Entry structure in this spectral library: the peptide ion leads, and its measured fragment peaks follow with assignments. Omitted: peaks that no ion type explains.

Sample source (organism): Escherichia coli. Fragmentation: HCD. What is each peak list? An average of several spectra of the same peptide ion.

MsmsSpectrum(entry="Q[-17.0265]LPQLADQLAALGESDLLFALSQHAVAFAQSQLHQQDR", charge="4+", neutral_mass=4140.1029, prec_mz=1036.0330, mz_array=np.array([1598.828,1540.797,1527.793,1428.704,1357.674,1254.654,1210.602,1198.124,1141.594,1068.041,1011.495,990.530,868.441,683.323,634.355,563.325,546.265,525.269,450.237,410.247,357.178,197.130,175.120]), intensity_array=np.array([29,31,38,69,45,36,29,36,60,34,42,32,34,42,35,69,35,46,98,38,33,41,100]), ion=["y14","y28²⁺","y13","y12","y11","y22²⁺","y10","y21²⁺","y20²⁺","y19²⁺","y8","b9","y15²⁺","y5","b6","b5","y4","internal PQLAD","b4","internal PQLA","internal DQL","a2","y1"])
Match probability: 0.99